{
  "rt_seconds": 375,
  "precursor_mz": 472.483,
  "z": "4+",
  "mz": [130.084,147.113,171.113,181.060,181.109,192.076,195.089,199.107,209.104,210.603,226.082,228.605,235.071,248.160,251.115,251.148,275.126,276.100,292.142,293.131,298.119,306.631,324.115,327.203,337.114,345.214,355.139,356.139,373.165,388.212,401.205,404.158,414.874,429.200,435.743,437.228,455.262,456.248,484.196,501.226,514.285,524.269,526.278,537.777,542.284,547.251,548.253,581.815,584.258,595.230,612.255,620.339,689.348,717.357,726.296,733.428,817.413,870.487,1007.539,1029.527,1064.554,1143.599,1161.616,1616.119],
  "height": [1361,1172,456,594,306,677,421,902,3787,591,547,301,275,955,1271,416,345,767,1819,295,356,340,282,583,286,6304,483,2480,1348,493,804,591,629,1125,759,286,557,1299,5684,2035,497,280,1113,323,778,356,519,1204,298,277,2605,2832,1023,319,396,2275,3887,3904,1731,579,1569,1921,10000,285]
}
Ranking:
1. AHM(ox)QQNPGHHLFQPTK	99%
Calculated mass: 1885.9006 Da; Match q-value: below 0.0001; Precursor neutral mass: 1885.903 Da
Assignments:
ion	m/z
y1-NH3	130.084
y1	147.113
internal PT-CO	171.113
a2	181.109
internal GH	195.089
internal PT	199.107
b2	209.104
y2	248.160
internal HL	251.148
internal HH	275.126
internal M(ox)Q	276.100
b3-CH4SO	292.142
b5-NH3++	298.119
b5++	306.631
y3-H2O	327.203
y3	345.214
b6-NH3++	355.139
b3	356.139
internal HHL	388.212
internal M(ox)QQ	404.158
internal PGHH	429.200
y7++	435.743
y4-H2O	455.262
y4-NH3	456.248
b4	484.196
y9-NH3++	524.269
internal HLFQ	526.278
internal PGHHL	542.284
b14+++	547.251
a5	584.258
b5-NH3	595.230
b5	612.255
y5	620.339
internal PGHHLF	689.348
b6	726.296
y6	733.428
y7	870.487
y8	1007.539
y9	1064.554
y10-H2O	1143.599
y10	1161.616

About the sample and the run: Organism: Sordaria macrospora. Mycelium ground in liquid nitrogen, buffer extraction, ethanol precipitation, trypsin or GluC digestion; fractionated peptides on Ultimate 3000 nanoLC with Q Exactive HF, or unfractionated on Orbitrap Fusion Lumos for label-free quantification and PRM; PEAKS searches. Experimental condition: strain: R19027 (wild type); genotype: wild type; genome: PRJNA391581; material: mycelium; time: 7 days; medium: BMM liquid medium; method: trypsin digestion, pH 8. Proteins were digested with trypsin.